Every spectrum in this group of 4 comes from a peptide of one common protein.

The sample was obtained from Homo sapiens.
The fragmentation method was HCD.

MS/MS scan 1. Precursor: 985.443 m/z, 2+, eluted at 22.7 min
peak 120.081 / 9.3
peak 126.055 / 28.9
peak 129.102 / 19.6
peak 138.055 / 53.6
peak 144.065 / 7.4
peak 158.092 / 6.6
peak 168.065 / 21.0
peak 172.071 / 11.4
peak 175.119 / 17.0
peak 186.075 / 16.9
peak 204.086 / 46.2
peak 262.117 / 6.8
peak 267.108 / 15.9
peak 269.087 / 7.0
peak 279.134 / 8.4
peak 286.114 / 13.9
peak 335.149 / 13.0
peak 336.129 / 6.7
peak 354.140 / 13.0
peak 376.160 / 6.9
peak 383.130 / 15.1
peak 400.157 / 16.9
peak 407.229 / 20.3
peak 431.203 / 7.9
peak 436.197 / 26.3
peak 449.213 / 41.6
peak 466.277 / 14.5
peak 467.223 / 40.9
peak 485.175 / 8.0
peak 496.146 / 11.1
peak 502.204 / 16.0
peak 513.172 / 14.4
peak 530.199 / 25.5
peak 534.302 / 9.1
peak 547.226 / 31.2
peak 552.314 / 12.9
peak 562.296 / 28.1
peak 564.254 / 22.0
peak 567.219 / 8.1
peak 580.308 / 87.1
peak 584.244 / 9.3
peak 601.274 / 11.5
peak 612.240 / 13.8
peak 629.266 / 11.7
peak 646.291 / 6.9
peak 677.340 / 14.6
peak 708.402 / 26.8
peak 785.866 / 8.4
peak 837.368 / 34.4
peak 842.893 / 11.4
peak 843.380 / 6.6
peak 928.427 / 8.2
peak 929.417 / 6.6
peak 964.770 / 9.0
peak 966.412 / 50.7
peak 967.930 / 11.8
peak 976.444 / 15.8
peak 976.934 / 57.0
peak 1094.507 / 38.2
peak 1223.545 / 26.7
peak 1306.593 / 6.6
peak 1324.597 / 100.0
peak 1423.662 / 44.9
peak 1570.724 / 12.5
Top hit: NGNNFVTEKEC[+57.0215]LQTC[+57.0215]R
Assignment confidence: 99%
Annotated peaks: 1324.60 [y10]; 976.93 [precursor-NH3 2+]; 966.41 [y7]; 1423.66 [y11]; 1094.51 [y8]; 837.37 [y6]; 547.23 [b5]; 1223.55 [y9]; 436.20 [y3]; 530.20 [b5-NH3]; 564.25 [y4]; 175.12 [y1]; 400.16 [b4]; 976.44 [precursor-H2O 2+]; 383.13 [b4-NH3]; 677.34 [y5]; 286.11 [b3]; 335.15 [y2]; 1570.72 [y12]; 629.27 [b6-NH3]; 842.89 [y13 2+]; 172.07 [b2]; 120.08 [Imm-F]; 785.87 [y12 2+]; 928.43 [y15 2+]; 269.09 [b3-NH3]; 376.16 [int(NNF)]; 646.29 [b6]; 262.12 [int(NF)]; 158.09 [y1-NH3]; 1306.59 [y10-H2O]

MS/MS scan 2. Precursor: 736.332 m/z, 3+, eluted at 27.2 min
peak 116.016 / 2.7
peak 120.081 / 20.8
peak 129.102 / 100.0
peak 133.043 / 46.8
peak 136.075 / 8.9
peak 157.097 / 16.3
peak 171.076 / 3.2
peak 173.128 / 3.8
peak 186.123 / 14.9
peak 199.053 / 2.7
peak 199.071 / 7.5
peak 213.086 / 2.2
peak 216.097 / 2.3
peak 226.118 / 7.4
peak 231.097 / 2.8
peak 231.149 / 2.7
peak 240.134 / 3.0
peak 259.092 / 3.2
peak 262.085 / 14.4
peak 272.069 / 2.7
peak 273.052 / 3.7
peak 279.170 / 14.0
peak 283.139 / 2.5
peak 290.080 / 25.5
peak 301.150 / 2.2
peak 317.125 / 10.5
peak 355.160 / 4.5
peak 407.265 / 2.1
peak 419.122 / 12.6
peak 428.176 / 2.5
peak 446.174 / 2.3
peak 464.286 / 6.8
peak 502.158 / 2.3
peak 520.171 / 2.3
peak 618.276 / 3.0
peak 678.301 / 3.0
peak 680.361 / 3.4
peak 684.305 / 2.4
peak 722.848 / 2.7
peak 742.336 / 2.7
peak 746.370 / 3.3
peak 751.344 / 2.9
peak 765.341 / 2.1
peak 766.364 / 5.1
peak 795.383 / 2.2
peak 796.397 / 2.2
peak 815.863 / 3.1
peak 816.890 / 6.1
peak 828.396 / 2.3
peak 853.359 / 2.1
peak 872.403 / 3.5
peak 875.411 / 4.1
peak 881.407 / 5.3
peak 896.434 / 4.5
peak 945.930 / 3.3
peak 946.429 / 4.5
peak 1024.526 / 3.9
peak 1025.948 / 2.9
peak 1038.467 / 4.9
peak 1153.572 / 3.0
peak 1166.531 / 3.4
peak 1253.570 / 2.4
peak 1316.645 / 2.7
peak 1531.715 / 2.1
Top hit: GVC[+57.0215]EETSGAYEKTDTDGKFL
Assignment confidence: 99%
Annotated peaks: 129.10 [a2]; 133.04 [Imm-C(cam)]; 290.08 [int(C[+57.0215]E)]; 120.08 [Imm-F]; 157.10 [b2]; 186.12 [int(GK)]; 262.09 [int(C[+57.0215]E-CO)]; 279.17 [y2]; 419.12 [int(C[+57.0215]EE)]; 317.13 [b3]; 136.08 [Imm-Y]; 464.29 [y4]; 816.89 [y15 2+]; 881.41 [y16 2+]; 766.36 [y14 2+]; 946.43 [y17 2+ isotope]; 896.43 [y8]; 1024.53 [y9]; 872.40 [y16-H2O 2+]; 680.36 [y6]; 945.93 [y17 2+]; 259.09 [int(EE)]; 1153.57 [y10]; 1025.95 [y18 2+]; 231.10 [int(ET)]; 1316.65 [y11]; 272.07 [int(C[+57.0215]E-H2O)]; 722.85 [y13 2+]; 684.31 [y18 3+]; 446.17 [b4]; 216.10 [int(SGA)]; 520.17 [int(C[+57.0215]EET)]; 213.09 [int(ET-H2O)]; 301.15 [int(DGK)]; 795.38 [y7]; 407.27 [y3]; 1531.72 [y14]

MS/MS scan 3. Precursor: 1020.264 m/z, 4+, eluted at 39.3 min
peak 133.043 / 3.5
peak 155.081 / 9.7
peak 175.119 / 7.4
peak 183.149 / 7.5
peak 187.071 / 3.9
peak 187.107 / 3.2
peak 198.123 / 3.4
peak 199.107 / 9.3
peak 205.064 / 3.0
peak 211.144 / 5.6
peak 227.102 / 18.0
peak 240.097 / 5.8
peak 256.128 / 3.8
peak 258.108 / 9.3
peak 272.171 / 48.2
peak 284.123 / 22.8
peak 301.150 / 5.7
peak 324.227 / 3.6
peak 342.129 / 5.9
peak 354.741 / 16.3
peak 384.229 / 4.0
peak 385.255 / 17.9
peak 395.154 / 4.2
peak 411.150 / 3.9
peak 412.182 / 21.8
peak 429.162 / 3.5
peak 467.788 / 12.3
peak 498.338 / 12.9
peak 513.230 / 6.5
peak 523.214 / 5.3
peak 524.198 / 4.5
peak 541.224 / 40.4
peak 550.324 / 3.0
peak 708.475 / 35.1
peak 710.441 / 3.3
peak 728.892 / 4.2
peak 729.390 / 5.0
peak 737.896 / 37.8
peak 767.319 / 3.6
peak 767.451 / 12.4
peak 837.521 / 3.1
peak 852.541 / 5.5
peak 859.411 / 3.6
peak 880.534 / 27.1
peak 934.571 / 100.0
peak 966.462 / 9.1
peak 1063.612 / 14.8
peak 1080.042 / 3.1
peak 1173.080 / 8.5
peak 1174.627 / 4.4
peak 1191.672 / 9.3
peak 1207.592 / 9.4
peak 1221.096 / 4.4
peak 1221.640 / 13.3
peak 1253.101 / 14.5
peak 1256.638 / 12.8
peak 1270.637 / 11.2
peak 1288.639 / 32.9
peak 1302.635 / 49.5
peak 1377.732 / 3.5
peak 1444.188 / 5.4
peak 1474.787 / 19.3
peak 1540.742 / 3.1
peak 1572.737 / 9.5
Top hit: RVVAQGVGIPEDSIFTM[+15.9949]ADRGEC[+57.0215]VPGEQEPEPILIPR
Assignment confidence: 99%
Annotated peaks: 934.57 [y8]; 1302.64 [b24 2+]; 272.17 [y2]; 541.22 [int(PGEQE)]; 737.90 [y13 2+]; 708.48 [y6]; 880.53 [b9]; 284.12 [int(PGE)]; 412.18 [int(PGEQ)]; 1474.79 [y13]; 227.10 [int(PE)]; 385.26 [y3]; 354.74 [y6 2+]; 1063.61 [y9]; 1253.10 [b23 2+]; 498.34 [y4]; 767.45 [b8]; 467.79 [y8 2+]; 155.08 [int(PG)]; 1572.74 [b29 2+]; 1191.67 [y10]; 199.11 [int(PE-CO)]; 258.11 [int(EQ)]; 1173.08 [b22 2+]; 183.15 [int(IP-CO)]; 175.12 [y1]; 342.13 [int(PED)]; 240.10 [int(EQ-H2O)]; 211.14 [int(IP)]; 852.54 [a9]; 1444.19 [b27 2+]; 729.39 [y13-NH3 2+]; 728.89 [y13-H2O 2+]; 384.23 [b8 2+]; 187.07 [int(AD)]; 324.23 [int(PIL)]; 429.16 [int(PEDS)]; 1377.73 [y12]; 133.04 [Imm-C(cam)]; 1080.04 [b20 2+]; 837.52 [y7]; 550.32 [int(PEPIL)]

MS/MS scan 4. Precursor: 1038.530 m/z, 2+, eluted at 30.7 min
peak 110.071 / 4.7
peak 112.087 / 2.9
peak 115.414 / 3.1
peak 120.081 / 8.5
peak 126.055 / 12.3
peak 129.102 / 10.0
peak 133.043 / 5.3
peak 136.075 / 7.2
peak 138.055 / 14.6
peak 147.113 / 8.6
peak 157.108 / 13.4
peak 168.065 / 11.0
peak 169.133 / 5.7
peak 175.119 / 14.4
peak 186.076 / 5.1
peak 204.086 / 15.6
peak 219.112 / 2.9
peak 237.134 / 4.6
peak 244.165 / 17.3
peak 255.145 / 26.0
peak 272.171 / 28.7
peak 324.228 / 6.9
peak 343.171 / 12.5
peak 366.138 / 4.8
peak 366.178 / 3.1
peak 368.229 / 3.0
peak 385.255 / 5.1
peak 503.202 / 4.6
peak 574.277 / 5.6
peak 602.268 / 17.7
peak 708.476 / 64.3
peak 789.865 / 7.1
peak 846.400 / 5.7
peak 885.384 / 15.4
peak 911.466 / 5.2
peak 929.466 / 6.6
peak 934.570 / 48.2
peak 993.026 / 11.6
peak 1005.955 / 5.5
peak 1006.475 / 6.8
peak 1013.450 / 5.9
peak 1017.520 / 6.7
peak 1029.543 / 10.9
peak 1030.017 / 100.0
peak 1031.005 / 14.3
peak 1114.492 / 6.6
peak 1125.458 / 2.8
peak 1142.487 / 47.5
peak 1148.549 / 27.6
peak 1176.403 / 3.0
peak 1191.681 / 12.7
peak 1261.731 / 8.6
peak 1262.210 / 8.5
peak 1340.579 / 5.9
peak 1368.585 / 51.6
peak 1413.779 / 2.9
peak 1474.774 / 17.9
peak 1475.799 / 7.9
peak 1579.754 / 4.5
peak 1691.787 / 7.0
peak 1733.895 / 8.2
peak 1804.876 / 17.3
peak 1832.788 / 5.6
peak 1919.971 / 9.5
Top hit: RGEC[+57.0215]VPGEQEPEPILIPR
Assignment confidence: 99%
Annotated peaks: 1030.02 [precursor-NH3 2+]; 708.48 [y6]; 1368.59 [b12]; 934.57 [y8]; 1142.49 [b10]; 272.17 [y2]; 255.15 [y2-NH3]; 1474.77 [y13]; 602.27 [b5]; 1804.88 [b16]; 885.38 [b8]; 175.12 [y1]; 157.11 [y1-H2O]; 1191.68 [y10]; 343.17 [b3]; 1919.97 [y17]; 1733.90 [y15]; 789.87 [b14 2+]; 1691.79 [b15]; 324.23 [int(PIL)]; 1114.49 [a10]; 1013.45 [b9]; 1340.58 [a12]; 846.40 [b15 2+]; 574.28 [a5]; 133.04 [Imm-C(cam)]; 385.26 [y3]; 503.20 [b4]; 368.23 [y3-NH3]; 112.09 [Imm-R-NH3]; 1125.46 [b10-NH3]

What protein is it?
Protein AMBP (AMBP, P02760).

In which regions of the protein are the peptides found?
GVCEETSGAYEKTDTDGKFL (89-108), RVVAQGVGIPEDSIFTMADRGECVPGEQEPEPILIPR (166-202), RGECVPGEQEPEPILIPR (185-202), NGNNFVTEKECLQTCR (267-282).

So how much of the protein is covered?
Residues covered: 73; residues in the protein: 352; coverage: 21%.